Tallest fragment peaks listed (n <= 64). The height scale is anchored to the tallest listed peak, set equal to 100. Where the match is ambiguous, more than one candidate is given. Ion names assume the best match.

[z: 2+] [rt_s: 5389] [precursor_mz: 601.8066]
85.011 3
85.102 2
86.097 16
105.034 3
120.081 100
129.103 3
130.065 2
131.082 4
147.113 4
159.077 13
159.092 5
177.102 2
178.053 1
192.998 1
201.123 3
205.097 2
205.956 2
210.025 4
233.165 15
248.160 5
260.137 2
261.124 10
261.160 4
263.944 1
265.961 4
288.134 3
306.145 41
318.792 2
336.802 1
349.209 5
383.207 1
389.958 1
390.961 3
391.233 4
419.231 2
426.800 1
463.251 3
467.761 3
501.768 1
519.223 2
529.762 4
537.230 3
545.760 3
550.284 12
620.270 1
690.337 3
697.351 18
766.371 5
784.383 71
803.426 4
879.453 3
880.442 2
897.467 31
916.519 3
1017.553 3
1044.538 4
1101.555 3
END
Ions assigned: 147.113 -> y1; 248.160 -> y2; 349.209 -> y3; 463.251 -> y4; 550.284 -> y5; 697.351 -> y6; 784.383 -> y7; 897.467 -> y8; 1044.538 -> y9; 1101.555 -> y10; 159.077 -> b2; 306.145 -> b3; 419.231 -> b4; 129.103 -> y1-H2O; 766.371 -> y7-H2O; 879.453 -> y8-H2O; 880.442 -> y8-NH3; 288.134 -> b3-H2O; 131.082 -> a2; 391.233 -> a4; 177.102 -> GF-CO internal; 201.123 -> IS internal; 205.097 -> GF internal; 233.165 -> FI-CO internal; 261.160 -> FI internal; 86.097 -> imm(L/I); 120.081 -> imm(F)
Match: TGFISFSNTTK (near certain, 99%)
PTMs: none | Theoretical neutral mass: 1201.5979 Da | Share of listed intensity explained: 83% | Backbone bonds with an ion: 10 of 10 | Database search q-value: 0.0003

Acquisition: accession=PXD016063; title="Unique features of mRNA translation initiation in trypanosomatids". Species listed for the study: Leishmania tarentolae and Trypanosoma cruzi strain CL Brener. The proteins were cleaved with trypsin. Acquisition instrument: Q Exactive.